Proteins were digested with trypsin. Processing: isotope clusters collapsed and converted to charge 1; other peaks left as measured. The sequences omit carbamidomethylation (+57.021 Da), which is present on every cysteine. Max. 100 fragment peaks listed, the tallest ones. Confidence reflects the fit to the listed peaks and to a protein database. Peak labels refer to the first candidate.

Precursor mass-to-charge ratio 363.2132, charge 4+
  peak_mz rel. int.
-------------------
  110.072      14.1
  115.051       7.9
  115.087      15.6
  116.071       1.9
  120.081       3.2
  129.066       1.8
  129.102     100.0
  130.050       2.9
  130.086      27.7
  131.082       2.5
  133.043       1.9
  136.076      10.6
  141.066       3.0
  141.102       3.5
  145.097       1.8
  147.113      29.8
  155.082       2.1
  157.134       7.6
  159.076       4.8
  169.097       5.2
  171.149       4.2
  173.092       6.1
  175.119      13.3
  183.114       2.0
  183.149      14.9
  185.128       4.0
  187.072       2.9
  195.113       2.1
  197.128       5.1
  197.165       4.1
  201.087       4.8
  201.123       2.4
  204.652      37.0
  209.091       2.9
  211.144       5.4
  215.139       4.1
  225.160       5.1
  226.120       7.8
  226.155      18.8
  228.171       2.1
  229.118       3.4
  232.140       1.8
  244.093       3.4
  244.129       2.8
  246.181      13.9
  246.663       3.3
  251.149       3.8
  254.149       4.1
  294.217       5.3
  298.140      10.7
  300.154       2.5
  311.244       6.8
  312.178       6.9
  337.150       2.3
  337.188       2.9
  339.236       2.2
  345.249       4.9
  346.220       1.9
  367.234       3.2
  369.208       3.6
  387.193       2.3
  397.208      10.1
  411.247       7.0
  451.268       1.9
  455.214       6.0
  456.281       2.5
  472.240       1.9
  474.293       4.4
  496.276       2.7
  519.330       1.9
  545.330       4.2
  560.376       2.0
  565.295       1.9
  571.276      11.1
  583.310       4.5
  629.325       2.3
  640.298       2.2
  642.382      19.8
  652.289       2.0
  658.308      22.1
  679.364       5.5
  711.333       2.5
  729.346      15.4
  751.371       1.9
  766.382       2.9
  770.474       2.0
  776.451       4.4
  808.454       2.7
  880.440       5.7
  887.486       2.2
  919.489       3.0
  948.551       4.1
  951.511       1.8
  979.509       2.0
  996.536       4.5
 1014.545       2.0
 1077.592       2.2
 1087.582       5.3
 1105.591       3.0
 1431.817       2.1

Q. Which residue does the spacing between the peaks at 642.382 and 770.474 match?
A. Measured gap 128.092 versus residue mass 128.095: a match to lysine (K).

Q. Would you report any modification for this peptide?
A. No reportable modification.

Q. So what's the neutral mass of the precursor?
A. 1448.824 Da, the result of (m/z minus 1.00728) times 4.

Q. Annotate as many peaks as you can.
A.
- y1, 147.113
- y2, 246.181
- y3, 345.249
- y4, 474.293
- y5, 545.330
- y6, 642.382
- y7, 770.474
- y9, 1014.545
- b2, 226.155
- b7, 808.454
- b10, 1105.591
- y1-H2O, 129.102
- y1-NH3, 130.086
- y2-H2O, 228.171
- y4-H2O, 456.281
- y9-H2O, 996.536
- b10-H2O, 1087.582
- a10, 1077.592
- PAE internal, 298.140
- AEV internal, 300.154
- KPI internal, 339.236
- PAEV internal, 397.208
- PIED internal, 455.214
- PAEVV internal, 496.276
- PIEDK internal, 583.310

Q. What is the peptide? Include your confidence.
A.
  PKPIEDKPAEVVK (0.99)

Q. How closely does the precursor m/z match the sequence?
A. The calculated value is m/z 363.2132, and the resulting error is -0.1 ppm.

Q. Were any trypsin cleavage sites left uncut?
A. No missed sites.

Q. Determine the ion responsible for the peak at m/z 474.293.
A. The identity of the m/z 474.293 peak is y4: the last 4 residues (EVVK), charge 1+.